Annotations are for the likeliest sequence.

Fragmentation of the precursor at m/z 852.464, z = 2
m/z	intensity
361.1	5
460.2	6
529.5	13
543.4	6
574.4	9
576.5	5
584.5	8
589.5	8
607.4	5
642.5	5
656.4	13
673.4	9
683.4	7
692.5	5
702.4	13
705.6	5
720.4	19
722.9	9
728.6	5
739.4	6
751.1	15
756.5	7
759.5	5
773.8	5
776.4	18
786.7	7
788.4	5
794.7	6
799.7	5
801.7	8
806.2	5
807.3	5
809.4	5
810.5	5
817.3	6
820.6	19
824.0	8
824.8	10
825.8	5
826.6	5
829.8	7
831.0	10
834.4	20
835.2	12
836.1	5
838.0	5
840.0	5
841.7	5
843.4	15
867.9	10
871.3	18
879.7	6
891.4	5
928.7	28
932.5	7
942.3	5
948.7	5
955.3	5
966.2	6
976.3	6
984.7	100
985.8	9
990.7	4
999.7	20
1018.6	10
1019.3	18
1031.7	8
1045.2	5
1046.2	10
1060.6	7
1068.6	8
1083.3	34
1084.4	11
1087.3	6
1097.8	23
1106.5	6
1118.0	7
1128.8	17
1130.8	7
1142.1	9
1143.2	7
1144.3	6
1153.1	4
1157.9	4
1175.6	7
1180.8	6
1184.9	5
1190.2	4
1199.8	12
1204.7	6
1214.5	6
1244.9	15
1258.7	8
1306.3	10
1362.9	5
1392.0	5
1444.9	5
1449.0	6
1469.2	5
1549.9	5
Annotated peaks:
574.4 y4
673.4 y5 +V
786.7 y6 +I
984.7 y8 +PT
1097.8 y9 +I
1244.9 y10 +M[+15.9949]
1392.0 y11 +F
1449.0 y12 +G
1549.9 y13 +T
460.2 b5
607.4 b6 +M[+15.9949]
720.4 b7 +I
1031.7 b10 +PTI
1130.8 b11 +V
1258.7 b12 +Q
1444.9 b13 +W
656.4 y5-17
702.4 b7-18
692.5 a7
843.4 prec-18^2+
985.8 y8 13C
Candidates, best first:
1. GPTGFM[+15.9949]IPTIVQWLK [99%]
Modifications: oxidation on M6 | Molecular formula: C81H126N18O20S | Monoisotopic mass: 1702.9116 Da | Cleavages seen: 11 of 14 | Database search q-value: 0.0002 | Protein's organism: Staphylococcus aureus | Order not shown by the fragments: G1-P2, P8-T9, L14-K15

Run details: Sample origin: Staphylococcus aureus subsp. aureus str. Newman. Sample details: strain: Newman; material: cells; medium: chemically defined medium without methionine; treatment: methionine addition after methionine deprivation; dose: 10 mM methionine; time: 60 min after methionine addition; method: Orbitrap Elite, label-free. Protease: trypsin. How were the ions fragmented? By CID. Fragments were measured at unit resolution, so match them within 0.5 m/z.